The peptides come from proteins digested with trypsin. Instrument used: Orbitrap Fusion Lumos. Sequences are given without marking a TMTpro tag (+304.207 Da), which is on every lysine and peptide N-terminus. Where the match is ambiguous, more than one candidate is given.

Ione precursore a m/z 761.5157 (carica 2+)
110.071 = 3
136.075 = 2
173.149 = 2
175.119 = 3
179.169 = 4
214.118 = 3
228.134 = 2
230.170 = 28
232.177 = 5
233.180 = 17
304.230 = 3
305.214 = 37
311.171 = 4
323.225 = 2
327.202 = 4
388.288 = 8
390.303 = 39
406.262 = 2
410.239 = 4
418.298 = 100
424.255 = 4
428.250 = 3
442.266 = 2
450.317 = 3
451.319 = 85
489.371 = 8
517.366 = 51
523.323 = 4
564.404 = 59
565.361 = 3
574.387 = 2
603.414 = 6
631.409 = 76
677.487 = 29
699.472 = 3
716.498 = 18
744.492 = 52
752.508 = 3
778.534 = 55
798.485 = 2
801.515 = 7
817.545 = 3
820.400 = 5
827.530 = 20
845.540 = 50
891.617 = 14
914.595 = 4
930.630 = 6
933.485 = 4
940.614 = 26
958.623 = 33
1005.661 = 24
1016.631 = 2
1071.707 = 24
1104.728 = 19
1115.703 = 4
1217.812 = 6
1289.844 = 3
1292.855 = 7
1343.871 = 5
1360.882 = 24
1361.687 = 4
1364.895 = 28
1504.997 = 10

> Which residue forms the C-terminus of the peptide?
Lysine, K.

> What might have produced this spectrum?
LVNITIIK
Conf.: 95%
Close rivals: LVNITILK (prob. 5%)
The sequence fits with Ile and with Leu.

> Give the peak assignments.
214.118 (int(VN)), 228.134 (int(NI)), 305.214 (cleaved tag), 327.202 (int(VNI)), 390.303 (a1+), 418.298 (b1+), 428.250 (int(VNIT)), 442.266 (int(NITI)), 451.319 (y1+), 489.371 (a2+), 517.366 (b2+), 564.404 (y2+), 603.414 (a3+), 631.409 (b3+), 677.487 (y3+), 716.498 (a4+), 744.492 (b4+), 752.508 (precursor-H2O++), 778.534 (y4+), 817.545 (a5+), 827.530 (b5-H2O+), 845.540 (b5+), 891.617 (y5+), 930.630 (a6+), 940.614 (b6-H2O+), 958.623 (b6+), 1005.661 (y6+), 1071.707 (b7+), 1104.728 (y7+)

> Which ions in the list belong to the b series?
b1, b2, b3, b4, b5, b6 and b7.

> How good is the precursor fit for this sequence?
From the calculated m/z, 761.5148, an error of +1.2 ppm follows.

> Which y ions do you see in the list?
y1, y2, y3, y4, y5, y6 and y7.

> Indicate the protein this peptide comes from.
Integrin beta-4 (Itgb4, A2A863), residues 980 to 987; it is shared, with other genes numbering 1.